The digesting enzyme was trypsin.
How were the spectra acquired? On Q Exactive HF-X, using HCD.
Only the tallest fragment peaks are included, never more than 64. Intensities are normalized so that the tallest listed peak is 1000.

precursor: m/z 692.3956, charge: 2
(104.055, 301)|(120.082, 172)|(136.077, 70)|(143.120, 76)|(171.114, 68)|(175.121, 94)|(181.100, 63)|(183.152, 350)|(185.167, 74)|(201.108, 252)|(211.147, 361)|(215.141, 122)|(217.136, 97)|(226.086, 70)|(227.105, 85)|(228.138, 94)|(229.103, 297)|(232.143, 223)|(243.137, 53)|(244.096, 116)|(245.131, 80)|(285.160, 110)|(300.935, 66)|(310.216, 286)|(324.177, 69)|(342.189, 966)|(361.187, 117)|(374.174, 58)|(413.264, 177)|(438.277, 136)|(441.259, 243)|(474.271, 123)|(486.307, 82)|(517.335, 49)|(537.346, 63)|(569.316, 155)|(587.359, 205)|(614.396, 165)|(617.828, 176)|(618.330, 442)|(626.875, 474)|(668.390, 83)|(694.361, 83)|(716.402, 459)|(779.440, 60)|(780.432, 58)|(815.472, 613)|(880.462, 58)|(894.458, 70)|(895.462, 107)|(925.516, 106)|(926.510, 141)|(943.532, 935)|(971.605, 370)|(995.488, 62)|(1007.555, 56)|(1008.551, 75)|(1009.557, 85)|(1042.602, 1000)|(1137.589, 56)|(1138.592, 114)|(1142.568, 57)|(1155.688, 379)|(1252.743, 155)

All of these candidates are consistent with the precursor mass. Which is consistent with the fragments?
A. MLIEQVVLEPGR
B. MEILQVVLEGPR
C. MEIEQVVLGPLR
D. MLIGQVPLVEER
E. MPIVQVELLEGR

E fits best. Tally of matched b and y ions: 5 for A, 4 for B, 4 for C, 4 for D and 17 for E.

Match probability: 99%
Explained peaks: {"immonium M": 104.055, "y1+": 175.121, "int(PI-CO)": 183.152, "a2+": 201.108, "int(PI)": 211.147, "int(EL-CO)": 215.141, "int(VQ)": 228.138, "b2+": 229.103, "y2+": 232.143, "int(EL)": 243.137, "int(PIV)": 310.216, "b3-H2O+": 324.177, "b3+": 342.189, "y3+": 361.187, "a4+": 413.264, "int(PIVQ)": 438.277, "b4+": 441.259, "y4+": 474.271, "int(PIVQV)": 537.346, "b5+": 569.316, "y5+": 587.359, "y11++": 626.875, "b6+": 668.390, "y6+": 716.402, "y7+": 815.472, "y8-H2O+": 925.516, "y8-NH3+": 926.510, "y8+": 943.532, "y9+": 1042.602, "y10+": 1155.688, "y11+": 1252.743}